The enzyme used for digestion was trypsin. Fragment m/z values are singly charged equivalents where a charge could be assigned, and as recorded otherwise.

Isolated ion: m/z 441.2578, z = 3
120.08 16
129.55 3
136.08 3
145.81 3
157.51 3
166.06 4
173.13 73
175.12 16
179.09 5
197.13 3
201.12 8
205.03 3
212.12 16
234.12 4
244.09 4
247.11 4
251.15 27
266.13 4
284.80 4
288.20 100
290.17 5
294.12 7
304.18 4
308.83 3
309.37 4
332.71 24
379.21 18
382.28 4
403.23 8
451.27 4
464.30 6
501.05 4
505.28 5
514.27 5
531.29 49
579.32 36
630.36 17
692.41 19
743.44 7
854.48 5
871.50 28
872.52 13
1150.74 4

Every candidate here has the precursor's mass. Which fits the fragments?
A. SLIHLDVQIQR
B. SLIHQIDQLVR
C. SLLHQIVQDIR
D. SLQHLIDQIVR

The answer is SLLHQIVQDIR, option C.

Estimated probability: 0.99
Peak identities:
a2	173.13
y1	175.12
b2	201.12
int(QD)	244.09
int(LH)	251.15
int(HQ)	266.13
y2	288.20
b5++	290.17
int(LHQ)	379.21
y3	403.23
b4	451.27
y4-NH3	514.27
y4	531.29
b5	579.32
y5	630.36
b6	692.41
y6	743.44
y7-NH3	854.48
y7	871.50